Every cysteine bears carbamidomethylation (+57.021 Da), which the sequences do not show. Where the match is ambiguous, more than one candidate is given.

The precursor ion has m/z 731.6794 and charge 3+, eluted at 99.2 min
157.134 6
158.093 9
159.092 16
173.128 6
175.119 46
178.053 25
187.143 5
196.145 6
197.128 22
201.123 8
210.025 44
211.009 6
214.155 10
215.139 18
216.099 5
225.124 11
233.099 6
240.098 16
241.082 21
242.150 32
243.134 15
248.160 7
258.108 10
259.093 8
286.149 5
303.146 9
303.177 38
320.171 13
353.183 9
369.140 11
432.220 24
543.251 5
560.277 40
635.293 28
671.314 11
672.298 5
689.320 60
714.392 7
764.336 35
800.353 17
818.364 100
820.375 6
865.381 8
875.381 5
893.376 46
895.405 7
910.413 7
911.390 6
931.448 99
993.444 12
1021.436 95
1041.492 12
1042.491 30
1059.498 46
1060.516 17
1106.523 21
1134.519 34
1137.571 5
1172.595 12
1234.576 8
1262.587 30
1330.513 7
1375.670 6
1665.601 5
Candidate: YRWEEEQLQLEEQEQR
Conf.: secure, 99%
Modifications: none; Mass error: +1.3 ppm; Share of listed intensity explained: 79%; Bonds covered: 13 of 15; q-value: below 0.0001; From protein: Trichohyalin (TCHH, Q07283); Location: 1821-1836; Species: Homo sapiens; Residues whose order the peaks leave open: Y1-R2, W3-E4
Ions assigned:
y1-NH3 158.093
imm. W 159.092
y1 175.119
internal-QL-CO 214.155
internal-LE-CO 215.139
internal-LE-H2O 225.124
internal-EQ-H2O 240.098
internal-EE-H2O 241.082
internal-QL 242.150
internal-LE 243.134
internal-EQ 258.108
internal-EE 259.093
y2-NH3 286.149
b2-NH3 303.146
y2 303.177
b2 320.171
y3 432.220
y4-NH3 543.251
y4 560.277
b4 635.293
y5-H2O 671.314
y5-NH3 672.298
y5 689.320
b5 764.336
y6-H2O 800.353
y6 818.364
a6 865.381
b6 893.376
y7 931.448
a7 993.444
b7 1021.436
y8-H2O 1041.492
y8 1059.498
a8 1106.523
b8 1134.519
y9 1172.595
a9 1234.576
b9 1262.587
b10 1375.670

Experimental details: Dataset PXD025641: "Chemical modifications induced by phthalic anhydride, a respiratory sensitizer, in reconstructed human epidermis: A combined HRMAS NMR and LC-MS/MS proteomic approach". Biological source: Homo sapiens. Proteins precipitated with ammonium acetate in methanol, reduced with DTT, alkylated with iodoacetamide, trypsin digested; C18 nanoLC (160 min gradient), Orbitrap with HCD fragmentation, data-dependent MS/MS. The proteins underwent trypsin digestion. Instrument used: Q Exactive HF.